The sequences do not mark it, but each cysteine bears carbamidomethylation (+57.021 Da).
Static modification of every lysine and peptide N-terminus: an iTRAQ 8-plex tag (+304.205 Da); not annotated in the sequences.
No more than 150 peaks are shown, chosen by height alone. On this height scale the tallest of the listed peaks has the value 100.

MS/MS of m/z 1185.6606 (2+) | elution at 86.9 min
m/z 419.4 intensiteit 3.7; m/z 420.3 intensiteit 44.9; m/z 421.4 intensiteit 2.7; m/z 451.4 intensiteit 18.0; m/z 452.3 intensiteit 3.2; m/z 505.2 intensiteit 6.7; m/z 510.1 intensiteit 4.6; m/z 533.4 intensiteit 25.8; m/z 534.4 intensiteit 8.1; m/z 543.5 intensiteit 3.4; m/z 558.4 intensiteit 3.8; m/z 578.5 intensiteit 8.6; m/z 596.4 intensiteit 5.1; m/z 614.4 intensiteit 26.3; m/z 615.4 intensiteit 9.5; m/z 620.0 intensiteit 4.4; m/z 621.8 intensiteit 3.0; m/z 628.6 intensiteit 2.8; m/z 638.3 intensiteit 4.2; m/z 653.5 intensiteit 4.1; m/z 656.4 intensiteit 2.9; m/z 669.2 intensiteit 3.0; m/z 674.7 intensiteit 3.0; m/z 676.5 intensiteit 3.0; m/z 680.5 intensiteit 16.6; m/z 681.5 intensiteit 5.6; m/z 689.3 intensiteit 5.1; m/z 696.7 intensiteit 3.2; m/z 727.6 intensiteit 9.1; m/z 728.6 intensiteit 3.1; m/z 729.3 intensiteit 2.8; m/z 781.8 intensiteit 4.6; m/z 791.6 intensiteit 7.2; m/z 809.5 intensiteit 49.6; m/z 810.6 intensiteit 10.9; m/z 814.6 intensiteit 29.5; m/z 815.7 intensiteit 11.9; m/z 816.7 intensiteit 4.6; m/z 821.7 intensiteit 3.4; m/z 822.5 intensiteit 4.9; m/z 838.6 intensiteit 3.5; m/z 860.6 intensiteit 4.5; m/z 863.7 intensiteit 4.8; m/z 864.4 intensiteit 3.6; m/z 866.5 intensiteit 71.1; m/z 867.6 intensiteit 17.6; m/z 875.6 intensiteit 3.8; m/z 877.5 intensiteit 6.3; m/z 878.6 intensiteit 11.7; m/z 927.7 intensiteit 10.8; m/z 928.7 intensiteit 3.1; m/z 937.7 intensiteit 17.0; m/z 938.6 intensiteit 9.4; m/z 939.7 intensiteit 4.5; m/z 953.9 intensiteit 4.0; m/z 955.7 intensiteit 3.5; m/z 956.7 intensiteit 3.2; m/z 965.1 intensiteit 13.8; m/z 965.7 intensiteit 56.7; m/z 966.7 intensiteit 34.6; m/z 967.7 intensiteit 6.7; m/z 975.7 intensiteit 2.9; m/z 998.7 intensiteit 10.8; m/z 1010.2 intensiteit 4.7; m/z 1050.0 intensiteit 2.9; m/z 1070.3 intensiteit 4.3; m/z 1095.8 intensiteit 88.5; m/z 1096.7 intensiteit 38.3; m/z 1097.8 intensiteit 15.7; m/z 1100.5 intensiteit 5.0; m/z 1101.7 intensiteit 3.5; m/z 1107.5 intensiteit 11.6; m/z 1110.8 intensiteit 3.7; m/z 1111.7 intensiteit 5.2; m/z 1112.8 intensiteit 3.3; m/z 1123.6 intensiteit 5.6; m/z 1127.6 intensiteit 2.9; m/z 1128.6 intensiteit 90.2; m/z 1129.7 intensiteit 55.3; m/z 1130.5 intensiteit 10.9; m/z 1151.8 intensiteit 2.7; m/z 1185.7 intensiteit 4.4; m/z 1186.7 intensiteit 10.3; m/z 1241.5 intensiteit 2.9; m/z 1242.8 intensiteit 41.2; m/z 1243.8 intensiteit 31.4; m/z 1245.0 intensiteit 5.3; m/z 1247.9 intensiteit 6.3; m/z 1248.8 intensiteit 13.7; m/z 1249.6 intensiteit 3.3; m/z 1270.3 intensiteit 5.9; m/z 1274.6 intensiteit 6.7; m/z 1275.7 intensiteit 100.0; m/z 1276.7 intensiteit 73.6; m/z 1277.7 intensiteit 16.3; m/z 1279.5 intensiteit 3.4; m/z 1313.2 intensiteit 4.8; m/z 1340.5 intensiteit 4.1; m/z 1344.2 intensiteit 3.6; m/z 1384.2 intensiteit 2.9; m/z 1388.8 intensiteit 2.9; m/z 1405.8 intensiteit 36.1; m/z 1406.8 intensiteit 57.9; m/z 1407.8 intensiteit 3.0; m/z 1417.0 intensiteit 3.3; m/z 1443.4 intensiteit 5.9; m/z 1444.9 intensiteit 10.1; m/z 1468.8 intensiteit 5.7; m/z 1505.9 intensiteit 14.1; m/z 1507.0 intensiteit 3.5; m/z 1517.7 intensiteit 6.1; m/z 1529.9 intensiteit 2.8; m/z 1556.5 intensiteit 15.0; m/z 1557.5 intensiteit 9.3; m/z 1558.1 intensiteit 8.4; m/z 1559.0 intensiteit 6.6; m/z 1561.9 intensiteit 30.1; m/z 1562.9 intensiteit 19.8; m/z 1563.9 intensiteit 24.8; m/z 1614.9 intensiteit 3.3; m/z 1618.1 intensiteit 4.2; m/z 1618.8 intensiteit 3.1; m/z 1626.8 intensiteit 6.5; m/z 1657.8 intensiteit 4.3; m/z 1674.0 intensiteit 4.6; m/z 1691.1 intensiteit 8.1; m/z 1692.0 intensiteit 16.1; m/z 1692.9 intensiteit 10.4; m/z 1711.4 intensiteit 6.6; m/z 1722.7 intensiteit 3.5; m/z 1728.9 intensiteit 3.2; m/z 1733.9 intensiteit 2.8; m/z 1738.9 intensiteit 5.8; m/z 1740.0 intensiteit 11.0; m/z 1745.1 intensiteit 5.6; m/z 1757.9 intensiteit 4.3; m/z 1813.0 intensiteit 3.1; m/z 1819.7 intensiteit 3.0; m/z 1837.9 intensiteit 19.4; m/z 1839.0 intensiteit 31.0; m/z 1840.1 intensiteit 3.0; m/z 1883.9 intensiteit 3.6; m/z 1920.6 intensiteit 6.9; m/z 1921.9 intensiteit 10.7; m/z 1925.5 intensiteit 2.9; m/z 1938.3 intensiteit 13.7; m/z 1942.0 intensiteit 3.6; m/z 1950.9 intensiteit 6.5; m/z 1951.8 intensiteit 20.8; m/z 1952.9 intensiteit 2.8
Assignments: 451.4 y1 +K; 614.4 y2 +Y; 727.6 y3 +L; 814.6 y4 +S; 927.7 y5 +I; 998.7 y6 +A; 1095.8 y7 +P; 1242.8 y8 +F; 1405.8 y9 +Y; 1561.9 y11 +GV; 1691.1 y12 +E; 420.3 b1 +D; 533.4 b2 +I; 680.5 b3 +F; 809.5 b4 +E; 866.5 b5 +G; 965.7 b6 +V; 1128.6 b7 +Y; 1275.7 b8 +F; 596.4 y2-H2O; 1674.0 y12-NH3; 791.6 b4-H2O; 1738.9 b13-H2O; 838.6 a5; 937.7 a6; 421.4 b1 iso1; 452.3 y1 iso1; 534.4 b2 iso1; 615.4 y2 iso1; 681.5 b3 iso1; 728.6 y3 iso1; 810.6 b4 iso1; 815.7 y4 iso1; 867.6 b5 iso1; 928.7 y5 iso1; 966.7 b6 iso1; 1096.7 y7 iso1; 1129.7 b7 iso1; 1243.8 y8 iso1; 1276.7 b8 iso1; 1562.9 y11 iso1
Assignment: DIFEGVYFPAISLYK
Match probability: 99%
Could also be: none
Modified residues: only the fixed ones
Error: -2.8 ppm
Matched intensity: 60%
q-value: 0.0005
Residues whose order the peaks leave open: none

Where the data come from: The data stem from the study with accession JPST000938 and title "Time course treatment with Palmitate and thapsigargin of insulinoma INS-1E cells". Sample: Rattus rattus. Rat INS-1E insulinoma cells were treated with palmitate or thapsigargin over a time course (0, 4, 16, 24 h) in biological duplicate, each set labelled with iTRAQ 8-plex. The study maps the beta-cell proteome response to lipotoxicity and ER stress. The digest was prepared with trypsin. Mass spectrometer: LTQ Orbitrap Velos. Fragmentation method: CID. Fragments were measured at unit resolution, so match them within 0.5 m/z.